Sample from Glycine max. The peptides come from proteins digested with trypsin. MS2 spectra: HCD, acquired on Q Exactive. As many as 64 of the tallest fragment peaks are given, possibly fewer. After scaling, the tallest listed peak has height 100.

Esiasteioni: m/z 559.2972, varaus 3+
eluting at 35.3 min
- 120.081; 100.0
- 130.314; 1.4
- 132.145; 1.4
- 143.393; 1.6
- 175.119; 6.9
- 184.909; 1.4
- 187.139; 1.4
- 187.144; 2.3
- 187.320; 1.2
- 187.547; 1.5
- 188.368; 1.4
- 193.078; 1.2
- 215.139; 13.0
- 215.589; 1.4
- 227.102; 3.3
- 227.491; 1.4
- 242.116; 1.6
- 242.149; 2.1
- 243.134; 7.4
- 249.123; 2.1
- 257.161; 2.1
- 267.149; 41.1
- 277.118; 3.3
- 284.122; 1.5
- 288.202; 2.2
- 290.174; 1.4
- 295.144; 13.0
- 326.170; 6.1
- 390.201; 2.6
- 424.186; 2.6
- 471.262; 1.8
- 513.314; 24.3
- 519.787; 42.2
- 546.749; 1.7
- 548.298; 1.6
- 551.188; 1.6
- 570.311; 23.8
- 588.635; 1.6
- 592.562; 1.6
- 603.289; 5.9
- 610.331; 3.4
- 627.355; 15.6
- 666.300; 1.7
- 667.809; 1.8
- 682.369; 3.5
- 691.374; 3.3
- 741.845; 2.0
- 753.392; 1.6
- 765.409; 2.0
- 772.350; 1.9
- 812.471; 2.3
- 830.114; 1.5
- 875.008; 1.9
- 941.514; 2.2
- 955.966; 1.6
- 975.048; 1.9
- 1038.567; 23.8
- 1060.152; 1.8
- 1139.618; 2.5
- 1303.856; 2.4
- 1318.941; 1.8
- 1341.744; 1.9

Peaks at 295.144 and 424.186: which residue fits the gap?
Gap: 129.042 | Match: glutamate (E) | Residue mass: 129.043

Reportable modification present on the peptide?
Yes, carbamidomethylation on K8.

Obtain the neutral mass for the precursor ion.
Neutral mass: 1674.870 Da; formula: (m/z − 1.00728) × 3.

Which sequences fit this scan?
FFEITPEK[+57.0215]NPQLR, 90%

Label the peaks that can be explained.
120.081 (immonium F), 519.787 (y8++), 267.149 (a2), 513.314 (y4), 570.311 (y9++), 1038.567 (y8), 627.355 (y5), 295.144 (b2), 215.139 (int IT), 243.134 (int EI), 175.119 (y1), 682.369 (y11-H2O++), 610.331 (y5-NH3), 691.374 (y11++), 277.118 (int FE), 227.102 (int PE), 424.186 (b3), 390.201 (int FEI), 1139.618 (y9), 812.471 (y6), 187.144 (int IT-CO), 288.202 (y2), 941.514 (y7), 242.149 (int QL), 257.161 (y4++), 249.123 (int FE-CO), 471.262 (y7++)

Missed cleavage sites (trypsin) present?
It has none.

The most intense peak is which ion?
Assignment for m/z 120.081: immonium F, i.e. the immonium ion of phenylalanine.

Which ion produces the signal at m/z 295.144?
Identity of m/z 295.144: b2 - the first 2 residues (FF), charge 1+.